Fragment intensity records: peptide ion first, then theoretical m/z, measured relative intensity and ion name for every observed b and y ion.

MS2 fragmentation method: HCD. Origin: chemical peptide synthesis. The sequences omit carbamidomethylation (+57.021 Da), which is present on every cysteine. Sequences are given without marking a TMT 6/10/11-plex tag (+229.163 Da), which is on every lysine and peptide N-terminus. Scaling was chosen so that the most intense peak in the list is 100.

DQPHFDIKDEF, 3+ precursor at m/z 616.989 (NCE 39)
pic 166.086 / 5 "y1"
pic 345.197 / 37 "b1"
pic 354.187 / 30 "b4++"
pic 427.722 / 4 "b5++"
pic 473.256 / 100 "b2"
pic 485.235 / 37 "b6++"
pic 541.777 / 2 "b7++"
pic 570.308 / 13 "b3"
pic 640.330 / 1 "y8++"
pic 707.367 / 8 "b4"
pic 767.414 / 10 "y4"
pic 880.498 / 8 "y5"
pic 969.463 / 3 "b6"
pic 995.525 / 10 "y6"
pic 1142.593 / 7 "y7"
pic 1279.652 / 1 "y8"

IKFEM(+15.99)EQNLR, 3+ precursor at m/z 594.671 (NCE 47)
pic 175.119 / 100 "y1"
pic 288.203 / 17 "y2"
pic 343.254 / 44 "b1"
pic 350.760 / 33 "b2++"
pic 402.246 / 14 "y3"
pic 424.294 / 24 "b3++"
pic 488.815 / 83 "b4++"
pic 530.305 / 45 "y4"
pic 562.333 / 4 "b5++"
pic 659.347 / 25 "y5"
pic 700.512 / 4 "b2"

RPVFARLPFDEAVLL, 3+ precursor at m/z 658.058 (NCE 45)
pic 132.102 / 13 "y1"
pic 193.639 / 3 "b1++"
pic 245.186 / 16 "y2"
pic 344.254 / 48 "y3"
pic 365.234 / 1 "b4++"
pic 386.271 / 29 "b1"
pic 400.753 / 1 "b5++"
pic 478.803 / 13 "b6++"
pic 535.345 / 2 "b7++"
pic 583.872 / 1 "b8++"
pic 657.406 / 7 "b9++"
pic 714.919 / 100 "b10++"
pic 729.461 / 1 "b4"
pic 779.441 / 31 "b11++"
pic 793.951 / 1 "y14++"
pic 800.498 / 3 "b5"
pic 814.959 / 7 "b12++"
pic 864.493 / 1 "b13++"
pic 956.599 / 1 "b6"
pic 1428.831 / 1 "b10"

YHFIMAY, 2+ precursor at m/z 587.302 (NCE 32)
pic 182.081 / 18 "y1"
pic 253.118 / 16 "y2"
pic 384.159 / 4 "y3"
pic 393.234 / 7 "b1"
pic 395.726 / 96 "b4++"
pic 461.246 / 29 "b5++"
pic 496.765 / 6 "b6++"
pic 530.292 / 95 "b2"
pic 677.361 / 100 "b3"
pic 790.445 / 44 "b4"
pic 921.485 / 13 "b5"
pic 992.523 / 3 "b6"

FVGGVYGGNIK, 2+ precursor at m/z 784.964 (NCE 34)
pic 376.276 / 67 "y1"
pic 377.239 / 100 "b1"
pic 476.307 / 52 "b2"
pic 489.360 / 17 "y2"
pic 533.328 / 18 "b3"
pic 590.350 / 30 "b4"
pic 603.403 / 9 "y3"
pic 660.424 / 14 "y4"
pic 689.418 / 36 "b5"
pic 717.446 / 33 "y5"
pic 852.482 / 14 "b6"
pic 880.509 / 34 "y6"
pic 909.503 / 6 "b7"
pic 966.525 / 4 "b8"
pic 979.577 / 5 "y7"
pic 1036.599 / 9 "y8"
pic 1080.568 / 15 "b9"
pic 1093.620 / 28 "y9"
pic 1192.689 / 19 "y10"

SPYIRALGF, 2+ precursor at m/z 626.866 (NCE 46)
pic 166.086 / 17 "y1"
pic 223.108 / 12 "y2"
pic 317.202 / 45 "b1"
pic 414.255 / 5 "b2"
pic 423.755 / 15 "b5++"
pic 459.274 / 3 "b6++"
pic 544.327 / 2 "b8++"
pic 563.330 / 8 "y5"
pic 577.318 / 100 "b3"
pic 676.414 / 6 "y6"
pic 690.402 / 23 "b4"
pic 839.477 / 7 "y7"
pic 846.503 / 3 "b5"
pic 936.530 / 19 "y8"

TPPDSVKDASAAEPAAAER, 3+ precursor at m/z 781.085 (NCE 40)
pic 175.119 / 66 "y1"
pic 304.162 / 4 "y2"
pic 307.666 / 1 "y6++"
pic 331.218 / 91 "b1"
pic 375.199 / 7 "y3"
pic 446.236 / 10 "y4"
pic 517.273 / 6 "y5"
pic 592.358 / 5 "b7++"
pic 614.326 / 100 "y6"
pic 640.350 / 23 "b4"
pic 649.871 / 16 "b8++"
pic 685.390 / 7 "b9++"
pic 727.382 / 7 "b5"
pic 728.906 / 8 "b10++"
pic 743.368 / 8 "y7"
pic 758.402 / 11 "y13++"
pic 764.425 / 10 "b11++"
pic 799.943 / 10 "b12++"
pic 807.936 / 3 "y14++"
pic 814.405 / 16 "y8"
pic 826.451 / 3 "b6"
pic 851.452 / 34 "y15++"
pic 864.464 / 20 "b13++"
pic 885.442 / 14 "y9"
pic 908.966 / 8 "y16++"
pic 912.991 / 3 "b14++"
pic 948.509 / 5 "b15++"
pic 957.492 / 22 "y17++"
pic 972.474 / 18 "y10"
pic 1006.018 / 32 "y18++"
pic 1043.512 / 60 "y11"
pic 1084.068 / 2 "b18++"
pic 1158.539 / 20 "y12"
pic 1515.797 / 3 "y13"
pic 1701.897 / 2 "y15"

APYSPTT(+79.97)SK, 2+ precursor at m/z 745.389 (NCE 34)
pic 301.207 / 100 "b1"
pic 376.276 / 15 "y1"
pic 398.260 / 2 "b2"
pic 421.715 / 3 "y5++"
pic 463.308 / 41 "y2"
pic 465.231 / 2 "y6++"
pic 561.323 / 11 "b3"
pic 595.289 / 6 "y8++"
pic 648.355 / 26 "b4"
pic 842.422 / 5 "y5"
pic 846.456 / 3 "b6"
pic 1189.570 / 8 "y8"

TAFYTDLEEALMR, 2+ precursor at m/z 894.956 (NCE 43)
pic 175.119 / 100 "y1"
pic 306.159 / 17 "y2"
pic 331.218 / 68 "b1"
pic 402.255 / 60 "b2"
pic 419.243 / 12 "y3"
pic 490.281 / 57 "y4"
pic 549.323 / 63 "b3"
pic 619.323 / 39 "y5"
pic 712.387 / 31 "b4"
pic 748.366 / 7 "y6"
pic 813.434 / 15 "b5"
pic 861.450 / 71 "y7"
pic 928.461 / 87 "b6"
pic 976.477 / 8 "y8"
pic 1041.545 / 12 "b7"
pic 1077.525 / 6 "y9"
pic 1170.588 / 15 "b8"
pic 1240.588 / 10 "y10"
pic 1299.631 / 5 "b9"
pic 1370.668 / 5 "b10"
pic 1387.656 / 8 "y11"
pic 1458.693 / 9 "y12"

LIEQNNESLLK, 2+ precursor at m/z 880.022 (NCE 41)
pic 343.254 / 100 "b1"
pic 376.276 / 49 "y1"
pic 456.338 / 43 "b2"
pic 489.360 / 25 "y2"
pic 585.381 / 38 "b3"
pic 689.476 / 15 "y4"
pic 713.440 / 17 "b4"
pic 818.518 / 5 "y5"
pic 827.482 / 12 "b5"
pic 932.561 / 4 "y6"
pic 941.525 / 9 "b6"
pic 1046.604 / 4 "y7"
pic 1070.568 / 10 "b7"
pic 1157.600 / 9 "b8"
pic 1174.663 / 2 "y8"
pic 1270.684 / 1 "b9"
pic 1303.706 / 2 "y9"